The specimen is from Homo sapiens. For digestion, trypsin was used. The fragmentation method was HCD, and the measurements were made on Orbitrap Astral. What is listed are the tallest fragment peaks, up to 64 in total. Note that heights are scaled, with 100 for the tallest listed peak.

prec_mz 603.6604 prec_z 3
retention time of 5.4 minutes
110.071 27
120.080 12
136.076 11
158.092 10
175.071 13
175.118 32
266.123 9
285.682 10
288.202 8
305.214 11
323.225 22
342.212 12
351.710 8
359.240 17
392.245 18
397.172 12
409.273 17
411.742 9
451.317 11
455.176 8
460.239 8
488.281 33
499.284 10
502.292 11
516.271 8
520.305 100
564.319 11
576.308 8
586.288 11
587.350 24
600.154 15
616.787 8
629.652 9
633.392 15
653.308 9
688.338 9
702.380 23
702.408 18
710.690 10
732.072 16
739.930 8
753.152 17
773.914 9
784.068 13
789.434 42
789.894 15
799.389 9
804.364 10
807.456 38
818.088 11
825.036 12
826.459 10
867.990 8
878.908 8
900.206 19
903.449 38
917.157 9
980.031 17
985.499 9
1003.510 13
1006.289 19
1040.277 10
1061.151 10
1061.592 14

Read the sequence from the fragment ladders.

The precursor sits at m/z 603.6604 with charge 3+, so the neutral mass is 1807.959 Da.

y series, C-terminal residue first, counted from water plus a proton (19.018):
y1 175.118: +156.100 = R
y2 288.202: +113.084 = L/I
y3 359.240: +71.038 = A
y4 488.281: +129.041 = E
y5 587.350: +99.069 = V
y6 702.380: +115.030 = D
y8 903.449: +201.069 = possibly N + S
Last y -> MH+ (whole peptide): 905.52 = an unresolved gap

b ions: N-terminus first, starting mass one proton (1.007):
b1 392.245: +391.238 = S with the terminal +304.21
b2 520.305: +128.060 = Q
b3 633.392: +113.087 = L/I
b5 807.456: +174.064 = perhaps S + S

Given the precursor mass, the b ion at 807.456 and the y ion at 903.449 break bonds that are 99.07 apart: V

What the steps support is (+304.21)-SQL<gap 174.064>V<gap 201.069>DVEALR; they leave the rest open. Read L as L or I.

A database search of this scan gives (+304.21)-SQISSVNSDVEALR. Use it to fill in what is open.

Gap 174.064 -> SS (174.064)
Gap 201.069 -> NS (201.075)
Total: 1807.960 Da calculated, 1807.959 Da from the precursor.

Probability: 99%
Fragment ions:
520.305: b2
789.434: b5-H2O
903.449: y8
807.456: b5
488.281: y4
175.118: y1
587.350: y5
702.380: y6
702.408: b4-H2O
392.245: b1
359.240: y3
633.392: b3
175.071: int(SS)
342.212: y3-NH3
502.292: b2-H2O
305.214: intact tag
158.092: y1-NH3
985.499: y9-NH3
288.202: y2